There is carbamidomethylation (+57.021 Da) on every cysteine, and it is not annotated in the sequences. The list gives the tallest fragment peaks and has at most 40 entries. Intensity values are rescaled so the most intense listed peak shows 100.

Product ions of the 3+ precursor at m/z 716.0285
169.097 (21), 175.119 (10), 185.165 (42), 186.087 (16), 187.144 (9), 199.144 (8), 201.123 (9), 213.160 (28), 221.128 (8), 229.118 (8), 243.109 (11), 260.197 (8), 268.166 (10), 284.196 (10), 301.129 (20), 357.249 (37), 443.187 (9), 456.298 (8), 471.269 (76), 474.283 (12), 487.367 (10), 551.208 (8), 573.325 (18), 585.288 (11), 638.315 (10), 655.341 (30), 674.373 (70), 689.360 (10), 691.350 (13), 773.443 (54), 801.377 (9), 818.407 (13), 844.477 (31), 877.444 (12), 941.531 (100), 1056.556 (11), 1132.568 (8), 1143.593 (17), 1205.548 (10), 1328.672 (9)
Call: VIAENQYGQSDPAVTSEPIK
ID confidence: very strong, 99%
Also possible: none close
Modified residues: none
Calculated monoisotopic mass: 2145.0590 Da
Error: +2.2 ppm
Matched intensity: 82%
Protein match: non-specific serine/threonine protein kinase (PSYICH_LOCUS4557, A0A9P0CR31)
Protein's organism: Psylliodes chrysocephalus
Precursor neutral mass: 2145.064 Da
Residues whose order the peaks leave open: V1-I2, E4-Q6, G8-Q9, S16-E17, I19-K20
Assignments: [(169.10, "int. PA"), (185.17, "a2"), (186.09, "int. GQ"), (201.12, "int. VT"), (213.16, "b2"), (243.11, "int. NQ"), (260.20, "y2"), (268.17, "int. PAV"), (284.20, "b3"), (357.25, "y3"), (443.19, "int. AENQ"), (471.27, "y9^2+"), (573.33, "y5"), (585.29, "int. PAVTSE"), (638.32, "b6-NH3"), (655.34, "b6"), (674.37, "y6"), (773.44, "y7"), (801.38, "b7-NH3"), (818.41, "b7"), (844.48, "y8"), (941.53, "y9"), (1056.56, "y10"), (1143.59, "y11"), (1205.55, "b11"), (1328.67, "y13")]

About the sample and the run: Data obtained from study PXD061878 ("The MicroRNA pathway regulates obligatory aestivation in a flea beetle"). Sample origin: Psylliodes chrysocephalus. Experimental condition: material: whole body, adult females (pool of 4). The peptides result from digestion with trypsin. Acquisition: HCD on Q Exactive.